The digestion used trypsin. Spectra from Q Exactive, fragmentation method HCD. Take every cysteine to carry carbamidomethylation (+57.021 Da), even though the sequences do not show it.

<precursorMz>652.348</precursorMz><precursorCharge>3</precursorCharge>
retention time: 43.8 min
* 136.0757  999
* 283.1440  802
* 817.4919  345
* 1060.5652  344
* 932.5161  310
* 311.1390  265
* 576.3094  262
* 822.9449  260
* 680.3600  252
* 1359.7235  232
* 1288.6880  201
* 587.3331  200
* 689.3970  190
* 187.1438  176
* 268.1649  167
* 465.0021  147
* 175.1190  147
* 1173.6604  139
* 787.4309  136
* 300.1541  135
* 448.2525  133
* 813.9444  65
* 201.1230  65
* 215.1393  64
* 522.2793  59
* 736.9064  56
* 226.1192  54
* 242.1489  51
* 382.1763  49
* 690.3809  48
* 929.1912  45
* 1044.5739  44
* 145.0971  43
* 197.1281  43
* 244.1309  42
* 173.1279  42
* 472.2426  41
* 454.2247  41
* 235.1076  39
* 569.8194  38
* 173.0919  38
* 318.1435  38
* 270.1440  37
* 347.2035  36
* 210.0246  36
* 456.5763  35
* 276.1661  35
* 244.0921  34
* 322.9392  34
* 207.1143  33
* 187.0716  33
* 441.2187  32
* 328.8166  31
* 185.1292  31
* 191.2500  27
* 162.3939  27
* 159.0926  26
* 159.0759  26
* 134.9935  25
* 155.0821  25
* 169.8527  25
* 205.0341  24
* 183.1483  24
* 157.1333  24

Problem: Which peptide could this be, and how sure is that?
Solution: FYATIADLQDKIQTATR
Certainty: high, 99%

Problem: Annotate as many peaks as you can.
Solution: 175.1190 [y1], 276.1661 [y2], 347.2035 [y3], 448.2525 [y4], 576.3094 [y5], 689.3970 [y6], 817.4919 [y7], 932.5161 [y8], 1060.5652 [y9], 1173.6604 [y10], 587.3331 [y10²⁺], 1288.6880 [y11], 1359.7235 [y12], 680.3600 [y12²⁺], 736.9064 [y13²⁺], 787.4309 [y14²⁺], 822.9449 [y15²⁺], 311.1390 [b2], 382.1763 [b3], 522.2793 [y9-NH3²⁺], 813.9444 [y15-H2O²⁺], 283.1440 [a2], 145.0971 [internal AT-CO], 155.0821 [internal AT-H2O], 157.1333 [internal IA-CO], 159.0759 [internal AD-CO], 173.0919 [internal AT], 185.1292 [internal IA], 187.0716 [internal AD], 187.1438 [internal TI-CO], 197.1281 [internal TI-H2O], 207.1143 [internal YA-CO], 215.1393 [internal TI], 235.1076 [internal YA], 242.1489 [internal LQ], 244.0921 [internal QD], 244.1309 [internal DK], 300.1541 [internal IAD], 136.0757 [Y immonium]

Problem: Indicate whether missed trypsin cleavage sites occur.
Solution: 1, namely after K11.

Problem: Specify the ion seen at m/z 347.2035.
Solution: For m/z 347.2035, the assignment is y3: the last 3 residues (ATR), charge 1+.

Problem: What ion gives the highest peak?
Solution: Peak m/z 136.0757 -> Y immonium: the immonium ion of tyrosine.